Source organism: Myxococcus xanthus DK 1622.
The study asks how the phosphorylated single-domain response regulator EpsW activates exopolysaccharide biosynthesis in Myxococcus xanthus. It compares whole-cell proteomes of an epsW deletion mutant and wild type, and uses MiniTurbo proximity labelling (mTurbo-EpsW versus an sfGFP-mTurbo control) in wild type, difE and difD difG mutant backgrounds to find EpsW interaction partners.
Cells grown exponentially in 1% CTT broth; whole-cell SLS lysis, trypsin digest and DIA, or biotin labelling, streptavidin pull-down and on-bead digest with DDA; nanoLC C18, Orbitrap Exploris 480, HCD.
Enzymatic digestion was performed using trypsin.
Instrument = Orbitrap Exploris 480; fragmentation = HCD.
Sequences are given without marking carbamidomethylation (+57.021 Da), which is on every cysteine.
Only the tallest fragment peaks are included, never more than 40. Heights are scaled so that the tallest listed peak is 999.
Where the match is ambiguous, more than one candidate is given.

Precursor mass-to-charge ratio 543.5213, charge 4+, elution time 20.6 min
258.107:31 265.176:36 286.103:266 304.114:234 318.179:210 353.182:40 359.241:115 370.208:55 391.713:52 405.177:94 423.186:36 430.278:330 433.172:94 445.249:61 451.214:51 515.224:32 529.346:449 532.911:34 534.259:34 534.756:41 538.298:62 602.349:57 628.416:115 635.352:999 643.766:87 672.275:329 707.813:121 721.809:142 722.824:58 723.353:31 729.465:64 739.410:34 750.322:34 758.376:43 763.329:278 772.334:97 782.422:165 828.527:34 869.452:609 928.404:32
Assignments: 359.241 (y(3)), 430.278 (y(4)), 529.346 (y(5)), 265.176 (y(5)(2+)), 628.416 (y(6)), 729.465 (y(7)), 828.527 (y(8)), 451.214 (b(3)), 928.404 (b(8)), 643.766 (b(12)(2+)), 672.275 (b(13)(2+)), 721.809 (b(14)(2+)), 772.334 (b(15)(2+)), 515.224 (b(15)(3+)), 763.329 (b(15)-18(2+))
Hits:
  MYRPGEGHEGGDGVTVVALRA: 90%
Modified residues: none; Molecular formula: C92H147N29O30S; Precursor mass error: -1.3 ppm; Matched intensity: 39%; From protein: Endonuclease MutS2 (mutS2, Q1D4Q8); Protein positions: 781-801; Protein's organism: Myxococcus xanthus; Observed mass: 2170.056 Da; Order not fixed by the main ion series: M1-R3, P4-H8, E9-D12, L19-A21